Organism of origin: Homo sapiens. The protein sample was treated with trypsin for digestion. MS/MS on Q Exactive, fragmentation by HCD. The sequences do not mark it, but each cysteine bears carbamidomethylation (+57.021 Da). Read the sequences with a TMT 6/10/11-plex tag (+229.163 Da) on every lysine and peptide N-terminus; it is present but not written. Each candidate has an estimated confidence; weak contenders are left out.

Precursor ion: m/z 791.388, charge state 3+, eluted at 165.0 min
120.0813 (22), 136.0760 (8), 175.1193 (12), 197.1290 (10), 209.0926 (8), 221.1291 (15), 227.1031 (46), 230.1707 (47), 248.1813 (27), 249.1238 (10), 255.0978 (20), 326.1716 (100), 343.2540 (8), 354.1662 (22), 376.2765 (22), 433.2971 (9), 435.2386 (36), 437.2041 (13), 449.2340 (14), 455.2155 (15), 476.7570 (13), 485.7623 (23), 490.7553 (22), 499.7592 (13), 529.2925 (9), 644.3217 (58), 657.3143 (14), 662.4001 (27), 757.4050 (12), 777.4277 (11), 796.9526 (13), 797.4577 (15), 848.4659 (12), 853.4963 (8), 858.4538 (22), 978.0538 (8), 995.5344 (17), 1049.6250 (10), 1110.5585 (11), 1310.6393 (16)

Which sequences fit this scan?
GQNDLM(+15.99)GTAEDFADQFLRV
Est. probability: 90%

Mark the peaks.
120.08 imm F, 230.17 cleaved tag, 529.29 b3+, 644.32 b4+, 662.40 y5+, 757.41 b5+, 777.43 y6+, 848.47 y7+, 995.53 y8+, 1110.56 y9+, 1310.64 y11+